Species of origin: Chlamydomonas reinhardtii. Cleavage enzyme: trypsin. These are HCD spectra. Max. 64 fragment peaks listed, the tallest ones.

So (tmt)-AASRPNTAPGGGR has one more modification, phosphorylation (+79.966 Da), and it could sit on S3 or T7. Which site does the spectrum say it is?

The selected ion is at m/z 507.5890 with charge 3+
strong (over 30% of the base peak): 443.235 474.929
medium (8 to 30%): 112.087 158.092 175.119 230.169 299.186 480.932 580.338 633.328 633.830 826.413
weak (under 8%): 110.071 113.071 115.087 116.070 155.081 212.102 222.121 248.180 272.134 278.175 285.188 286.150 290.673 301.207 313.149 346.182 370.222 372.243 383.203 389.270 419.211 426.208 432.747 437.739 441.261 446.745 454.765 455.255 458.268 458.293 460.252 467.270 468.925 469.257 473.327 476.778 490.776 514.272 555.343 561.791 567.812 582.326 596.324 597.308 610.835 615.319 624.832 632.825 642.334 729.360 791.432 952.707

(tmt)-AAS(ph)RPNTAPGGGR, with S3 as the site. Take y7+ at 615.319, y8+ at 729.360 and y9+ at 826.413: this evidence fits S3 and not T7.

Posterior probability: 0.99
Fragment ions:
| m/z | ion |
|---|---|
| 175.119 | y1+ |
| 346.182 | y4+ |
| 443.235 | y5+ |
| 222.121 | y5++ |
| 514.272 | y6+ |
| 615.319 | y7+ |
| 729.360 | y8+ |
| 826.413 | y9+ |
| 301.207 | b1+ |
| 372.243 | b2+ |
| 158.092 | y1-NH3+ |
| 272.134 | y3-NH3+ |
| 426.208 | y5-NH3+ |
| 597.308 | y7-H2O+ |
| 561.791 | y12-H3PO4++ |
| 441.261 | b3-H3PO4+ |
| 299.186 | b4-H3PO4++ |
| 455.255 | b7-H3PO4++ |
| 490.776 | b8-H3PO4++ |
| 567.812 | b10-H3PO4++ |
| 596.324 | b11-H3PO4++ |
| 624.832 | b12-H3PO4++ |
| 474.929 | precursor-H3PO4+++ |
| 155.081 | int PG |
| 212.102 | int PN |
| 313.149 | int PNT |
| 112.087 | Imm-R-NH3 |
| 230.169 | tag ion |